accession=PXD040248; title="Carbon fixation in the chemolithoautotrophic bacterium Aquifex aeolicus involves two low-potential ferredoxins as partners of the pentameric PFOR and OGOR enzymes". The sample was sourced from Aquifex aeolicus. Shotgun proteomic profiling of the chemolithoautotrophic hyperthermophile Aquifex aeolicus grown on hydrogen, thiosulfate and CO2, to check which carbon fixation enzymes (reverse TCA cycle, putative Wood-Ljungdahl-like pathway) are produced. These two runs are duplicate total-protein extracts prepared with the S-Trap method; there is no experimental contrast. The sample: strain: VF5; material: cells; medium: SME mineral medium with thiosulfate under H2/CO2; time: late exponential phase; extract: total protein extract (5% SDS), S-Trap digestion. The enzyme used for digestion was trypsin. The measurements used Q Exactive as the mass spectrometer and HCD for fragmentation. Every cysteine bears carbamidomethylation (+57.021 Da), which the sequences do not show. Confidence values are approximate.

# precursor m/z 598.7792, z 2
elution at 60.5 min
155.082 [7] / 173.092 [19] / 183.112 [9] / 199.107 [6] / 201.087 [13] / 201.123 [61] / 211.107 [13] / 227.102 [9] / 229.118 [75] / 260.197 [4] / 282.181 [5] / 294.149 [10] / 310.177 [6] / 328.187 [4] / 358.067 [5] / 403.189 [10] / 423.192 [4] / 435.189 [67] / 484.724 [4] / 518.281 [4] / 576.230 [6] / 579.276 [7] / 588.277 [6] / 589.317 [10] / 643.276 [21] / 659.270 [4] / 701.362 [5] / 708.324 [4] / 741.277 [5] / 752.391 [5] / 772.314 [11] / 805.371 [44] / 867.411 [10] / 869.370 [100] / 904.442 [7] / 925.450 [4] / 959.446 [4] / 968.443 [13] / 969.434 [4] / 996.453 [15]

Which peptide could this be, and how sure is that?
EVVPEGYEM[Oxidation]K (very strong, 99%)

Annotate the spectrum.
199.107 internal-PE-CO, 201.123 a2+, 211.107 b2-H2O+, 227.102 internal-PE, 229.118 b2+, 294.149 y2+, 310.177 b3-H2O+, 328.187 b3+, 403.189 y7-CH4SO++, 423.192 y3+, 435.189 y7++, 484.724 y8++, 576.230 internal-PEGYE, 579.276 y5-CH4SO+, 643.276 y5+, 708.324 y6-CH4SO+, 772.314 y6+, 805.371 y7-CH4SO+, 869.370 y7+, 904.442 y8-CH4SO+, 968.443 y8+

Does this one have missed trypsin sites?
No missed cleavages.

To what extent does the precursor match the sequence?
The m/z should be 598.7788 in theory, so the error is +0.6 ppm.

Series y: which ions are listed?
y2, y3, y5, y6, y7 and y8.

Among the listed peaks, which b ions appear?
b2 and b3.